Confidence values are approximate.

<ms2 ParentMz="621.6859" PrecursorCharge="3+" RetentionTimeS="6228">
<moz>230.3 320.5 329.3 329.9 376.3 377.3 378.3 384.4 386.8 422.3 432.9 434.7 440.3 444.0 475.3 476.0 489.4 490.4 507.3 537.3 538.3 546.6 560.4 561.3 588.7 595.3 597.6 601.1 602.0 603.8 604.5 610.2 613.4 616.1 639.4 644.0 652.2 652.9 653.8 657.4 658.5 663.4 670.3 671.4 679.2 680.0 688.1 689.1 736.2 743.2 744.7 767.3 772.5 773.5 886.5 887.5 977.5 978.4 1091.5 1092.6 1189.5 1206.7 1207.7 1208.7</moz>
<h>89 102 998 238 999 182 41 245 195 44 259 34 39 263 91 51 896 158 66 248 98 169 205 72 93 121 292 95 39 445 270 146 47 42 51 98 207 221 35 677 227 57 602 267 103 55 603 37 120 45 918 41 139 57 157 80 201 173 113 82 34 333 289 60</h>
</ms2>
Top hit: [+229.1629]-YNYPPINDPALK[+229.1629]
Posterior probability: 0.99
Theoretical neutral mass: 1862.0344 Da; Matched intensity: 79%; Cleavages seen: 11 of 11; Source protein: Beta-ketoacyl synthase (PAPYR_159, A0ABQ8UV11); Position in protein: 157-168; Neutral mass: 1862.036 Da; Residues whose order the peaks leave open: none
Peaks accounted for: 376.3 [y1] | 329.3 [y4 2+] | 744.7 [b11 2+] | 489.4 [y2] | 657.4 [y4] | 688.1 [b10 2+] | 670.3 [b3] | 603.8 [b8 2+] | 1206.7 [b8] | 597.6 [y9 2+] | 1207.7 [b8 isotope] | 671.4 [b3 isotope] | 444.0 [y6 2+] | 432.9 [b5 2+] | 537.3 [b7-H2O 2+] | 658.5 [y4 isotope] | 652.2 [b9 2+ or b3-H2O] | 560.4 [y3] | 977.5 [b6] | 386.8 [y5 2+] | 377.3 [y1 isotope] | 546.6 [b7 2+] | 490.4 [y2 isotope] | 886.5 [y6] | 772.5 [y5] | 736.2 [y11 2+] | 1091.5 [b7] | 1092.6 [b7 isotope] | 887.5 [y6 isotope] | 561.3 [y3 isotope] | 507.3 [b2] | 773.5 [y5 isotope] | 639.4 [y4-H2O] | 767.3 [b4] | 434.7 [y6-H2O 2+] | 1189.5 [b8-NH3]

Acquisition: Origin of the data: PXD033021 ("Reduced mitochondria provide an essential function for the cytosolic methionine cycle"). Sample from Paratrimastix pyriformis. The peptides come from proteins digested with trypsin. Measured on Orbitrap Fusion (CID). The fragment scans are low resolution (about ±0.5 m/z).